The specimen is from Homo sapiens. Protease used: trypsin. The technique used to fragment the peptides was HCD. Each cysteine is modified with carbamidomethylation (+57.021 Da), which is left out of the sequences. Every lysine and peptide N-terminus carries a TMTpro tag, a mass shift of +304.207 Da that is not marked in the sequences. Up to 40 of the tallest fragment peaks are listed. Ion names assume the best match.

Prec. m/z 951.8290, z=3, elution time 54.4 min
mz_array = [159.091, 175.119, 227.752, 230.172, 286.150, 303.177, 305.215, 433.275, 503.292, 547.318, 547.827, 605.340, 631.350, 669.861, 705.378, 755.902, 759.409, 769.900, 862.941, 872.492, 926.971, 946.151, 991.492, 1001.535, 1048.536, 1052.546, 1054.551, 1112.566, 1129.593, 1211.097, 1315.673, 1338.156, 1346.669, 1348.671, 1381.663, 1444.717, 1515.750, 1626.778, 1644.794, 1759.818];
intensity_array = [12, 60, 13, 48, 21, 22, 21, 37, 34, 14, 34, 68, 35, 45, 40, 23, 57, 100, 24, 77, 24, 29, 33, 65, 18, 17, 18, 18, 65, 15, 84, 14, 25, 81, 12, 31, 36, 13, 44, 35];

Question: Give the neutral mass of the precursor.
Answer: M = (m/z − 1.00728) × 3 = 2852.465 Da.

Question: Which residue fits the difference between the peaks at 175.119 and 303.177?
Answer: The residue matching the gap of 128.058 is glutamine (Q), residue mass 128.059.

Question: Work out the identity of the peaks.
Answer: immonium W = 159.091, y1 = 175.119, y2-NH3 = 286.150, y2 = 303.177, cleaved tag = 305.215, b1 = 433.275, y4 = 503.292, b2 = 547.318, b4++ = 547.827, b5++ = 605.340, y5 = 631.350, b6++ = 669.861, b7++ = 705.378, y6 = 759.409, b8++ = 769.900, b9++ = 862.941, y7 = 872.492, b10++ = 926.971, precursor-NH3+++ = 946.151, b11++ = 991.492, y8 = 1001.535, y9-NH3 = 1112.566, y9 = 1129.593, y17++ = 1211.097, y10 = 1315.673, y11 = 1444.717, y12 = 1515.750, y13-H2O = 1626.778, y13 = 1644.794, y14 = 1759.818

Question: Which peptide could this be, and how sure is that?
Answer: QNKDDEAEWQELQQSIQR
Confidence: secure
Runners-up: n/a

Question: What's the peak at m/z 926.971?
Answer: That's b10++ at m/z 926.971, in other words the first 10 residues (QNKDDEAEWQ), charge 2+.

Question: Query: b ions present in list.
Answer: b1, b2, b4, b5, b6, b7, b8, b9, b10 and b11.

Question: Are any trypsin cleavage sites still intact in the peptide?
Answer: Yes, 1: after K3.

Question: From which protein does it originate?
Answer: Translocation protein SEC63 homolog (SEC63, Q9UGP8), residues 605 to 622.